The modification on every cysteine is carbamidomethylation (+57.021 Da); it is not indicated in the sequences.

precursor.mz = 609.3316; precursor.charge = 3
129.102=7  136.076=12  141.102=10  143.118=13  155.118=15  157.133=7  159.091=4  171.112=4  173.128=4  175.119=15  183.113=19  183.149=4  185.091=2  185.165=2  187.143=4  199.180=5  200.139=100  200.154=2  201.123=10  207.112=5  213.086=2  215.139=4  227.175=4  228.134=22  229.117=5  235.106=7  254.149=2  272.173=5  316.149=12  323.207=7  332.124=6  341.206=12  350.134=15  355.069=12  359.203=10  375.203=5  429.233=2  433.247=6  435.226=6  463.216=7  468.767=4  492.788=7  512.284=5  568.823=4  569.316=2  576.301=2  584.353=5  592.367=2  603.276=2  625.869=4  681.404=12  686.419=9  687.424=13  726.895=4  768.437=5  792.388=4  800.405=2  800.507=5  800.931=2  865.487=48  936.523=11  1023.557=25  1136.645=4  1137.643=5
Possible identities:
1. NIFSDLLSAPSPPKPSR (confident, 99%)
Mods: none | Elemental formula: C82H132N22O25 | Theoretical neutral mass: 1824.9734 Da | Share of listed intensity explained: 70% | Bond coverage: 11 of 16 | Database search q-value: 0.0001 | Residues whose order the peaks leave open: N1-I2, S4-L6, P13-K14, P15-S16
Annotation: 173.13 int(LS-CO) | 175.12 y1 | 183.11 int(LS-H2O) | 185.09 int(PS) | 199.18 int(LL-CO) | 200.14 a2 | 201.12 int(LS) | 207.11 int(FS-CO) | 227.18 int(LL) | 228.13 b2 | 229.12 int(DL) | 235.11 int(FS) | 316.15 int(SDL) | 323.21 int(PPK) | 332.12 int(FSD-H2O) | 341.21 y6++ | 350.13 int(FSD) | 359.20 y3 | 375.20 b3 | 429.23 int(SDLL) | 433.25 y8++ | 463.22 int(IFSD) | 468.77 y9++ | 512.28 y10++ | 568.82 y11++ | 584.35 y5 | 681.40 y6 | 768.44 y7 | 865.49 y8 | 936.52 y9 | 1023.56 y10 | 1136.65 y11 | 1137.64 y11 13C

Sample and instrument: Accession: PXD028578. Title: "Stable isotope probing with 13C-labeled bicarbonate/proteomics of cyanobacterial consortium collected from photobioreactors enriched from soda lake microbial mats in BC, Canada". Recorded for this sample: organism: cyanobacterial consortium (Candidatus Phormidium alkaliphilum with heterotrophic bacteria); material: cell pellet; treatment: 13C-bicarbonate (2% 13C); setting: stirred photobioreactor, 16:8 h light:dark. Protease: trypsin. The spectra come from Q Exactive, and fragmentation was by HCD.